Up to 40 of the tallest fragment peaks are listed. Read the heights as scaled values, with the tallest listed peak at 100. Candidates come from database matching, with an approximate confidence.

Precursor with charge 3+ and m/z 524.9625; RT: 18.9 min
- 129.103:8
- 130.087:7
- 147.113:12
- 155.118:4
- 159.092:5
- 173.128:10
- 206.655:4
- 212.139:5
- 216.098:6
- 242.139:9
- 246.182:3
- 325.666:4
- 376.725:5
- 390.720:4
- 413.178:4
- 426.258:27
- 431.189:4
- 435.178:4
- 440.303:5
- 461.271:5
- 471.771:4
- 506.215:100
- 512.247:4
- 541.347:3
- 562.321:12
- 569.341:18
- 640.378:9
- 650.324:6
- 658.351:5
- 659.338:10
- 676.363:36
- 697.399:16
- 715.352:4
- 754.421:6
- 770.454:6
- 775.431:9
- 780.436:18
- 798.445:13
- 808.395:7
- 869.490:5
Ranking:
* IRGLEAGTVNTNTVK (0.99)
Mods: none; Monoisotopic mass: 1571.8631 Da; Mass error: +1.6 ppm; Bonds covered: 10 of 14; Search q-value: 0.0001; From protein: Lipoprotein (MXAN_7039, Q1CWS1); Organism: Myxococcus xanthus; Observed mass: 1571.866 Da
What each peak is:
| m/z | ion |
|---|---|
| 147.113 | y1+ |
| 246.182 | y2+ |
| 461.271 | y4+ |
| 562.321 | y5+ |
| 676.363 | y6+ |
| 775.431 | y7+ |
| 440.303 | b4+ |
| 569.341 | b5+ |
| 640.378 | b6+ |
| 697.399 | b7+ |
| 798.445 | b8+ |
| 129.103 | y1-H2O+ |
| 130.087 | y1-NH3+ |
| 658.351 | y6-H2O+ |
| 659.338 | y6-NH3+ |
| 212.139 | b4-NH3++ |
| 780.436 | b8-H2O+ |
| 390.720 | b8-H2O++ |
| 541.347 | a5+ |
| 770.454 | a8+ |
| 216.098 | NT internal |
| 431.189 | NTNT internal |

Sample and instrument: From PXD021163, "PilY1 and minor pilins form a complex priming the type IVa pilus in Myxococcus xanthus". The sample was taken from Myxococcus xanthus DK 1622. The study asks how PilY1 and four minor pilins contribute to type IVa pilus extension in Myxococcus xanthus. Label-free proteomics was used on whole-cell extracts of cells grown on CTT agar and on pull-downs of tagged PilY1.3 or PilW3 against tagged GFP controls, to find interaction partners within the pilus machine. Peptides were generated by digestion with trypsin. MS instrument: Q Exactive.